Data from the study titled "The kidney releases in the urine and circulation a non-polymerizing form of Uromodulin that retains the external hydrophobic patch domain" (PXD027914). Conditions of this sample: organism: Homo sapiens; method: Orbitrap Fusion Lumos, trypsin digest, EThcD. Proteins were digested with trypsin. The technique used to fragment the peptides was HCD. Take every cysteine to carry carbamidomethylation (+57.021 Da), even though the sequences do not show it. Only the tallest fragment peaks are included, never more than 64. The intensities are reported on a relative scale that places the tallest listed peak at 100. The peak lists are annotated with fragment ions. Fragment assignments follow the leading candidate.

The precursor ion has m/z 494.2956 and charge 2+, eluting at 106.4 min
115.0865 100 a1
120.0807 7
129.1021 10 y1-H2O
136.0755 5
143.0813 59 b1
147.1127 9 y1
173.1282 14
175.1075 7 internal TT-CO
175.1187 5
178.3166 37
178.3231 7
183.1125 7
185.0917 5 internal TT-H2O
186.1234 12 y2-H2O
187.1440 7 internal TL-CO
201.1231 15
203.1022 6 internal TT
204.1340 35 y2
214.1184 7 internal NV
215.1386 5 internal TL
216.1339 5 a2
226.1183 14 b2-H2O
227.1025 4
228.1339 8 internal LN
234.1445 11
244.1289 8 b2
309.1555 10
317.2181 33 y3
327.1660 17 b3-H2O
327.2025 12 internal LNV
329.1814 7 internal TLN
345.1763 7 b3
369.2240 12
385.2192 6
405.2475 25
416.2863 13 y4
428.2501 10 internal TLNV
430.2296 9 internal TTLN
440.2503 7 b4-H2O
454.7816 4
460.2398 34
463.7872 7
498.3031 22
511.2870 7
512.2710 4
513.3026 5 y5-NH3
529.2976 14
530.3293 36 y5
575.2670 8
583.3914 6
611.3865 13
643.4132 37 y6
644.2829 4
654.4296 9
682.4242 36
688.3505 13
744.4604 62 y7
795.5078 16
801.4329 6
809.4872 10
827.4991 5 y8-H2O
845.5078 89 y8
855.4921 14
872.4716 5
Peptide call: [+43.0058]-VTTLNVLGK (85%); alternatively something else (15%)
PTMs: carbamylation on the N-terminus; Chemical formula: C43H78N12O14; Residues the ladder does not order: none